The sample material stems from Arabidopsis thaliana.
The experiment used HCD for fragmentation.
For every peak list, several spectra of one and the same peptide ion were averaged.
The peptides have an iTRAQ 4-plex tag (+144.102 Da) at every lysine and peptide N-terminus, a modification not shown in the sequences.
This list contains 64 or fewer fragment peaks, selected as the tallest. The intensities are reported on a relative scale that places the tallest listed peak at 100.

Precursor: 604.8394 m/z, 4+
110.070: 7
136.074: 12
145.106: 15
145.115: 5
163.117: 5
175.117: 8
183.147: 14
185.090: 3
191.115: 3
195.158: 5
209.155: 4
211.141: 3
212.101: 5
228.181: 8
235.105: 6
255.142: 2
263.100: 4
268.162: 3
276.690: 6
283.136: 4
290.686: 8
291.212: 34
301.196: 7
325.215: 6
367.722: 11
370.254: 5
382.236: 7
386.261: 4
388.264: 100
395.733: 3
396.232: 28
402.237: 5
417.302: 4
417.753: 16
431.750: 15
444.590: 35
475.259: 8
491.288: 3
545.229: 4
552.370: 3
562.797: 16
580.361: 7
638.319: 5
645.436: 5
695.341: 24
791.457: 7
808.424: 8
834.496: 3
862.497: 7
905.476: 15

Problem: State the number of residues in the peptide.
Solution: 17 residues in total.

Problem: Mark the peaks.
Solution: [(291.212, "y1"), (388.264, "y2"), (417.302, "b1"), (209.155, "b1^2"), (580.361, "b2"), (290.686, "b2^2"), (367.722, "b4^2"), (791.457, "b5"), (396.232, "b5^2"), (862.497, "b6"), (431.750, "b6^2"), (562.797, "b8^2"), (370.254, "y2-H2O"), (552.370, "a2"), (834.496, "a6"), (183.147, "int(PL-CO)"), (211.141, "int(PL)"), (212.101, "int(PGG)"), (235.105, "int(FD-CO)"), (263.100, "int(FD)"), (268.162, "int(PLG)"), (283.136, "int(PGGA)"), (475.259, "int(SKD)"), (545.229, "int(PGGAFD)"), (638.319, "int(YSKD)"), (136.074, "imm(Y)"), (145.106, "cleaved tag")]

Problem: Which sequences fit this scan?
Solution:
1. KYPGGAFDPLGYSKDPK (99%)